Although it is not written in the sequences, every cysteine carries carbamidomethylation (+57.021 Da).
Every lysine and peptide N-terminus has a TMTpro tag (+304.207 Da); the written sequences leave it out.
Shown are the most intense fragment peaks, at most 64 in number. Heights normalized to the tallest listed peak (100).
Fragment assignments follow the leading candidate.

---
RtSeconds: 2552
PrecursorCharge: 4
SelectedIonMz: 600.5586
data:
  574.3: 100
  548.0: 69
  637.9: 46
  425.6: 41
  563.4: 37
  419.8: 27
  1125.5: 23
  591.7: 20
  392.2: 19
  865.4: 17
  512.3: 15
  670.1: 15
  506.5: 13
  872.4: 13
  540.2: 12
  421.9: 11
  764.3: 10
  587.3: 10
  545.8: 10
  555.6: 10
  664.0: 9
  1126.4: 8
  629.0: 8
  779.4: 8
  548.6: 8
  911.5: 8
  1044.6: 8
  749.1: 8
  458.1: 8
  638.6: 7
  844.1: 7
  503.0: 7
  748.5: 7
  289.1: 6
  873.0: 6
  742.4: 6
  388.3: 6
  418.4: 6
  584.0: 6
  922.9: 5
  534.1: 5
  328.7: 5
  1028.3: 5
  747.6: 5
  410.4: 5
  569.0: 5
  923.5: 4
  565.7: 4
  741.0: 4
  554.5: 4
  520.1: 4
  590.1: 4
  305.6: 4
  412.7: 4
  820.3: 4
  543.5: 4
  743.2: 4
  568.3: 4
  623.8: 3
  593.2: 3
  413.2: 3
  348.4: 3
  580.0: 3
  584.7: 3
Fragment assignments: y3 at 392.2 | y6 at 764.3 | y7 at 865.4 | y8 at 1028.3 | y9 at 1125.5 | y9++ at 563.4 | y10++ at 779.4 | y11++ at 844.1 | y12++ at 872.4 | y13++ at 922.9 | b1 at 418.4 | b3++ at 328.7 | b5++ at 421.9 | b6++ at 637.9 | b8+++ at 512.3 | b12+++ at 670.1 | y5-NH3 at 587.3 | y9 M+1 at 1126.4
Best hit: IHTGEKPYTCPDCGR
Chance of being right: 0.99
PTMs: only the fixed ones
Molecular formula: C90[13C]14H165N25[15N]4O31S2
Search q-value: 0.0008
Organism: Mus musculus
Measured neutral mass: 2398.205 Da
Residues the ladder does not order: C10-D12, C13-R15

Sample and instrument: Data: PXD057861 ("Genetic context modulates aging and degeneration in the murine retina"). The biological source of the sample is Mus musculus. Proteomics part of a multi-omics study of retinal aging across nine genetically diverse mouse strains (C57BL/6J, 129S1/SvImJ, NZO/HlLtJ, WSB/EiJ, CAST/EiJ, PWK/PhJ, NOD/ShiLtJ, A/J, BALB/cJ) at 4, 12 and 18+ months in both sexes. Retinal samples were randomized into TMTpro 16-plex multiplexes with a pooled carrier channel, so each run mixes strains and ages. Recorded for this sample: material: retina; mixed conditions: nine mouse strains at 4, 12 and 18 months, both sexes, plus pooled carrier channel. Digestion protease: trypsin. The mass spectrometer used was Orbitrap Eclipse, with CID as the fragmentation method. Fragment masses are of low resolution, good to about 0.5 m/z.